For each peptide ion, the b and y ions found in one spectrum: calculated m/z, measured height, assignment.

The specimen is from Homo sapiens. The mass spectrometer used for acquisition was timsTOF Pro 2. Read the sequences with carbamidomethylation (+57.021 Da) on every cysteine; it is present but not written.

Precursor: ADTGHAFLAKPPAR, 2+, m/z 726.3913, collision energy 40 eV
440.262 : 100 "y4"
568.357 : 89 "y5"
752.478 : 69 "y7"
899.546 : 65 "y8"
553.237 : 49 "b6"
813.389 : 47 "b8"
700.305 : 42 "b7"
970.583 : 38 "y9"
884.426 : 30 "b9"
482.199 : 29 "b5"
639.394 : 26 "y6"
1012.521 : 15 "b10"

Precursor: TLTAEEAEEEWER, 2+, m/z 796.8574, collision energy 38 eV
748.326 : 100 "y5"
215.139 : 99 "b2"
877.369 : 95 "y6"
304.162 : 94 "y2"
619.283 : 90 "y4"
645.309 : 87 "b6"
1378.576 : 84 "y11"
1206.491 : 77 "y9"
316.187 : 70 "b3"
1077.448 : 67 "y8"
716.346 : 66 "b7"
516.266 : 62 "b5"
948.406 : 62 "y7"
1418.596 : 60 "b12"
490.241 : 57 "y3"
387.224 : 56 "b4"
1277.528 : 49 "y10"

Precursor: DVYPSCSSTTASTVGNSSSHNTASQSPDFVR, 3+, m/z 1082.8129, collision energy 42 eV
562.251 : 100 "b5"
1039.480 : 75 "y20++"
1221.586 : 75 "y11"
1343.094 : 75 "y26++"
722.281 : 62 "b6"
1013.426 : 61 "b20++"
1125.523 : 55 "y22++"
720.367 : 55 "y6"
1219.563 : 50 "y24++"
1435.136 : 47 "y28++"
1176.047 : 38 "y23++"
935.458 : 36 "y8"
1386.610 : 33 "y27++"
809.313 : 12 "b7"

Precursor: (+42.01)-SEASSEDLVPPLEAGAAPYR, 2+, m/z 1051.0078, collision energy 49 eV
330.130 : 100 "b3"
1141.600 : 97 "y11"
1044.547 : 95 "y10"
861.347 : 77 "b8"
577.309 : 64 "y5"
748.263 : 64 "b7"
417.162 : 54 "b4"
1468.779 : 27 "y14"